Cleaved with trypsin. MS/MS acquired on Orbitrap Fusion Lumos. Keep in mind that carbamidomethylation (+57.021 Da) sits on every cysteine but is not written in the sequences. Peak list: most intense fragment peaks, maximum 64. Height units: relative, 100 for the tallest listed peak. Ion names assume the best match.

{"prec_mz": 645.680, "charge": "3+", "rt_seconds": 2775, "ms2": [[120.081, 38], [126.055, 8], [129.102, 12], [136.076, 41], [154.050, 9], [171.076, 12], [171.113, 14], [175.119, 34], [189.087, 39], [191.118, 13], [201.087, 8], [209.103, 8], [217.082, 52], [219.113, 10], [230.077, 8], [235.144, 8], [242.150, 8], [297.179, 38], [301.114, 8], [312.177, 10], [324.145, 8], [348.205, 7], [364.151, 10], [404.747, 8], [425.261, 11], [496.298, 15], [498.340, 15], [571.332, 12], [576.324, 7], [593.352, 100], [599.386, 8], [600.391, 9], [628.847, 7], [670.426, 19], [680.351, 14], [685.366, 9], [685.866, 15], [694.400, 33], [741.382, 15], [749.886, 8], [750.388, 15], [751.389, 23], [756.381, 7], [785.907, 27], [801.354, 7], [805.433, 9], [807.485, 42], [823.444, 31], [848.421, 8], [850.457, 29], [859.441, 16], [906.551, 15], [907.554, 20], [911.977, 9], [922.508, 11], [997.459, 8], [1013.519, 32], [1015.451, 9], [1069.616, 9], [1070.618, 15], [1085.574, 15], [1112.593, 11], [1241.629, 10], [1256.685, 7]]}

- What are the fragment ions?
  y1 at 175.12 | y2 at 312.18 | y3 at 425.26 | y4 at 496.30 | y5 at 593.35 | y5^2+ at 297.18 | y6 at 694.40 | y7 at 823.44 | y8 at 922.51 | y9 at 1085.57 | b2 at 171.11 | b6 at 680.35 | b7 at 751.39 | b8 at 850.46 | b9 at 1013.52 | b10 at 1112.59 | b11 at 1241.63 | y5-17 at 576.32 | y7-18 at 805.43 | internal HA at 209.10 | internal WH at 324.15 | Imm-Y at 136.08

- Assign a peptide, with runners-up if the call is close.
  LGSVWHAVYVETPALHR
Probability correct: 99%

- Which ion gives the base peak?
  m/z 593.352 is labelled y5, which refers to the last 5 residues (PALHR), charge 1+.

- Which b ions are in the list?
  b2, b6, b7, b8, b9, b10 and b11.

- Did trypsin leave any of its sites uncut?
  No missed cleavages.